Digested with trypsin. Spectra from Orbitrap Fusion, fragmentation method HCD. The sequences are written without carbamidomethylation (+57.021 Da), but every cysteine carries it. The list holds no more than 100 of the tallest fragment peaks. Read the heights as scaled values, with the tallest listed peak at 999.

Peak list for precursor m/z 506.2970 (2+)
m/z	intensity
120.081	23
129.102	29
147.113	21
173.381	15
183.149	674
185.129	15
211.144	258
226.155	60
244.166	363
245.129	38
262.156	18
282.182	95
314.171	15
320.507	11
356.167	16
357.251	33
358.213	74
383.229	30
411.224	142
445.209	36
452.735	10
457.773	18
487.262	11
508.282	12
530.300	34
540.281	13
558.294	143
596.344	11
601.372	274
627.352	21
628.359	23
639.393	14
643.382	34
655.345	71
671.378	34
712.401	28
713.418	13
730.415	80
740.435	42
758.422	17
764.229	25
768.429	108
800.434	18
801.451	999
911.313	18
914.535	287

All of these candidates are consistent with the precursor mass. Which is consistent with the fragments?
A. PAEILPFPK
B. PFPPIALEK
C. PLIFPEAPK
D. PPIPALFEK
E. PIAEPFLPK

PIAEPFLPK (E).

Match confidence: near certain, 99%
Peaks accounted for:
120.08 → immonium F
129.10 → y1-H2O
147.11 → y1
183.15 → a2
185.13 → int(IA)
211.14 → b2
226.16 → y2-H2O
244.17 → y2
245.13 → int(PF)
282.18 → b3
314.17 → int(IAE)
357.25 → y3
358.21 → int(PFL)
383.23 → a4
411.22 → b4
445.21 → int(AEPF)
457.77 → y8 2+
508.28 → b5
601.37 → y5
627.35 → a6
655.35 → b6
712.40 → y6-H2O
730.42 → y6
740.44 → a7
768.43 → b7
801.45 → y7
914.54 → y8